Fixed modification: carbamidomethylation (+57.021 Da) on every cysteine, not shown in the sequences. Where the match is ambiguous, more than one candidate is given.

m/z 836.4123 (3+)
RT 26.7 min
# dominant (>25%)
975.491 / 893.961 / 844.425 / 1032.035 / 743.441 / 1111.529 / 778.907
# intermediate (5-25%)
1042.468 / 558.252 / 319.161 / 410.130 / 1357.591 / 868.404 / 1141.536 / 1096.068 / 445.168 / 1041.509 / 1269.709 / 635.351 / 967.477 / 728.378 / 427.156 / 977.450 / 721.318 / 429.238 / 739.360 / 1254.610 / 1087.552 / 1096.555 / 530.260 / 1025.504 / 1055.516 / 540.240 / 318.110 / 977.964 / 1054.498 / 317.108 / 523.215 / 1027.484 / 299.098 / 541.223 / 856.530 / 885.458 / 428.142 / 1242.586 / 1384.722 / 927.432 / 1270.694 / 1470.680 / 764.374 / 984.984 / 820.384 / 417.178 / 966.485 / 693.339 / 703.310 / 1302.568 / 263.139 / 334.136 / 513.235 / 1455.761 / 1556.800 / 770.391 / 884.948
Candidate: N(+0.98)GGSQLYVMTADGNNQLPLRTEK (confidence 95%)
Modifications: deamidation on N1; Precursor mass error: +1.1 ppm; Explained intensity: 60%; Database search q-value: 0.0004; Protein's organism: Myxococcus xanthus; Precursor neutral mass: 2506.215 Da
Fragment ions:
internal-YV: 263.139
b_4-H2O: 299.098
b_4: 317.108
b_5-H2O: 427.156
b_5-NH3: 428.142
b_5: 445.168
a_6: 530.260
b_6-H2O: 540.240
b_6-NH3: 541.223
b_6: 558.252
y_11++: 635.351
b_7-H2O: 703.310
b_7: 721.318
y_13++: 728.378
y_6: 743.441
y_14-NH3++: 770.391
y_14++: 778.907
b_8: 820.384
y_15++: 844.425
y_7: 856.530
y_16-H2O++: 884.948
y_16-NH3++: 885.458
y_16++: 893.961
y_17-H2O++: 966.485
y_17++: 975.491
y_18++: 1032.035
y_19-NH3++: 1087.552
y_19++: 1096.068
y_12: 1384.722
y_13: 1455.761
y_14: 1556.800

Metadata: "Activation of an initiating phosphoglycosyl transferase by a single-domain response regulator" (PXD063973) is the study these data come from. Sample organism: Myxococcus xanthus DK 1622. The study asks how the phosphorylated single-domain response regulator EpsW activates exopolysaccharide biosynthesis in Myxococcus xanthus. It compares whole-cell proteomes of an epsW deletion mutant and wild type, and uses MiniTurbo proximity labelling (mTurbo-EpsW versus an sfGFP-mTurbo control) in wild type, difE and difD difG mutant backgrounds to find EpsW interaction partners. The protease used was trypsin. The mass spectrometer used was Orbitrap Exploris 480, with HCD as the fragmentation method.